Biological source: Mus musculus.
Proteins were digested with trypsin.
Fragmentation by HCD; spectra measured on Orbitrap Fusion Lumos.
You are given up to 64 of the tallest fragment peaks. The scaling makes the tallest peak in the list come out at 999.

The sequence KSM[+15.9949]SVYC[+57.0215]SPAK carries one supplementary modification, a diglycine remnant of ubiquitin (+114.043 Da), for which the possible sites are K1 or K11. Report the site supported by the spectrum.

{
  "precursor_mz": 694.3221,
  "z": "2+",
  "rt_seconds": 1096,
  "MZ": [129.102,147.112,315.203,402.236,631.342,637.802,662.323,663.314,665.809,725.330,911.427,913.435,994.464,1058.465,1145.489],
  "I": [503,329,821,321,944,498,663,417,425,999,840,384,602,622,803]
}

Checked against y3+ at 315.203, y6+ at 725.330 and y8+ at 911.427: K1 fits, no fit for K11. The modified residue is K1: K[+114.0429]SM[+15.9949]SVYC[+57.0215]SPAK.

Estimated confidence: confident, 99%
Fragment ions: 129.10 [y1-H2O+], 147.11 [y1+], 315.20 [y3+], 402.24 [y4+], 662.32 [precursor-CH4SO++], 663.31 [b5+], 725.33 [y6+], 911.43 [y8+], 994.46 [y9-CH4SO+], 1058.47 [y9+], 1145.49 [y10+]